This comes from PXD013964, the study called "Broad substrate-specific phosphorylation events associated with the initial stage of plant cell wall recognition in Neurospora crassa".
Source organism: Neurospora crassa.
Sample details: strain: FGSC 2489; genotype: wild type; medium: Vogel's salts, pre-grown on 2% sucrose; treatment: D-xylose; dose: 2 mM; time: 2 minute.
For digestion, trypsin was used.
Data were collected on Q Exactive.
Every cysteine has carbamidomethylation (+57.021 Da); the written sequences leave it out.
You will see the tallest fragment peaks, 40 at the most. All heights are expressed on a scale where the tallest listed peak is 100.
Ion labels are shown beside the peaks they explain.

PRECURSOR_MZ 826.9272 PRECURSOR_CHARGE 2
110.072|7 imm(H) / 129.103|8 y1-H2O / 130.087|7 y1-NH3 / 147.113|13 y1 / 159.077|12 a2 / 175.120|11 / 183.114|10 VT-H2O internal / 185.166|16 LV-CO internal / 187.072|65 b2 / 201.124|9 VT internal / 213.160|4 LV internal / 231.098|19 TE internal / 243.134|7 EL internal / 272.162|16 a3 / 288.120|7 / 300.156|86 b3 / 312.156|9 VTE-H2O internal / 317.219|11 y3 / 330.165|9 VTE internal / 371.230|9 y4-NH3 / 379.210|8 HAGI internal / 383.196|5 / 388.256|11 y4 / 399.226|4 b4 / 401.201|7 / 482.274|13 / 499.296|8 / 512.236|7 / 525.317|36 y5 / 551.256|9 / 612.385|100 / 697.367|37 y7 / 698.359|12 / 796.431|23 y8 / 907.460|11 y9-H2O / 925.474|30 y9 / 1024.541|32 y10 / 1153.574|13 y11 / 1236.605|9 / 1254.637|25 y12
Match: GELVTEVEVGDHAGIK
Confidence: secure, 99%
Competing matches: none in contention
Modified residues: none
Molecular formula: C71H117N19O26
Theoretical neutral mass: 1651.8417 Da
Matched intensity: 74%
Source protein: Alcohol dehydrogenase 1 (adh-1, Q9P6C8)
Organism: Neurospora crassa
Neutral mass: 1651.840 Da
Order not shown by the fragments: G1-E2, G10-D11, G14-I15